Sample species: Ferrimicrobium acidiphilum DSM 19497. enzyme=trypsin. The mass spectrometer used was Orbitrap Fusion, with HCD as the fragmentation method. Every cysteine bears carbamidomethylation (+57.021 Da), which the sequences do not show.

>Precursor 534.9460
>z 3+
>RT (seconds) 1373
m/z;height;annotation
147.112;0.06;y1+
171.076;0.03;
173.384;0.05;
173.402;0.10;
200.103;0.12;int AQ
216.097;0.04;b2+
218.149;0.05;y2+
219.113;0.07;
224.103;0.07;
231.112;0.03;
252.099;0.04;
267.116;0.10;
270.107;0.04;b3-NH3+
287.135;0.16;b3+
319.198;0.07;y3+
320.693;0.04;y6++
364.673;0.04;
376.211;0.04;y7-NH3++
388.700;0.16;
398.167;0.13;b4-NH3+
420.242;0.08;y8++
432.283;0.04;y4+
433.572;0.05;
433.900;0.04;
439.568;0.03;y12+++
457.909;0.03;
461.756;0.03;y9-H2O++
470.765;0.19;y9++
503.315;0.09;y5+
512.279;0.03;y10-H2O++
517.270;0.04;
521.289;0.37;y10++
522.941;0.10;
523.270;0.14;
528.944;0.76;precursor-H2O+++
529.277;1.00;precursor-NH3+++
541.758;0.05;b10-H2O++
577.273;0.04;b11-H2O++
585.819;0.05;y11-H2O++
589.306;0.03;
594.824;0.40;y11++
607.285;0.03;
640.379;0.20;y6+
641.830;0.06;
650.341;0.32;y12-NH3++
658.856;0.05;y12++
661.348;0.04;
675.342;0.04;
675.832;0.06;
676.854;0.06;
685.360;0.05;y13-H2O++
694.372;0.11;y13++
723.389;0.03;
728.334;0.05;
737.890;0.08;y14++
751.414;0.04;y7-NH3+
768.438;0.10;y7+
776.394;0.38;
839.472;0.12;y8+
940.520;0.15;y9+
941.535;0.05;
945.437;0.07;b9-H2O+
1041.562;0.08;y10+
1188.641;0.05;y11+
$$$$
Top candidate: QSAQFTTAQHALTAK - 99%
PTMs: none
Molecular formula: C69H111N21O23
Theoretical neutral mass: 1601.8162 Da
Mass error: +0.0 ppm
Explained intensity: 73%
Organism: Ferrimicrobium acidiphilum
Specificity: one end was not made by the enzyme
Stretches of unproven order: none